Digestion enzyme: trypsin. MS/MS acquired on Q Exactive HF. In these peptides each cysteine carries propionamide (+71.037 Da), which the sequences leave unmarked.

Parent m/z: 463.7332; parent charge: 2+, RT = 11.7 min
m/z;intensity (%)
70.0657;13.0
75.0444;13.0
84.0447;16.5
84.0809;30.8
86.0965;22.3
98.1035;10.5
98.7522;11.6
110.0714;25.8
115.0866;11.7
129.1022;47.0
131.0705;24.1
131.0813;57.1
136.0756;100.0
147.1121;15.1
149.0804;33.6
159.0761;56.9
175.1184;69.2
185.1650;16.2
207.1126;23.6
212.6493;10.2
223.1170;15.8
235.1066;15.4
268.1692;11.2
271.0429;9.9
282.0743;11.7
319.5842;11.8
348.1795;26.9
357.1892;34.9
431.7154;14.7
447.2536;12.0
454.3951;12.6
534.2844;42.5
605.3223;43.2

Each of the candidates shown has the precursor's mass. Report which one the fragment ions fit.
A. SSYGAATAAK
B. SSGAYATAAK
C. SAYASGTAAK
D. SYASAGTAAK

C, SAYASGTAAK. Totals of matched b and y ions: 1 for A, 1 for B, 5 for C and 3 for D.

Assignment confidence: near certain, 99%
Ions assigned:
Imm-K-NH3 84.08
y1-H2O 129.10
a2 131.08
Imm-Y 136.08
y1 147.11
b2 159.08
y5 447.25
y6 534.28
y7 605.32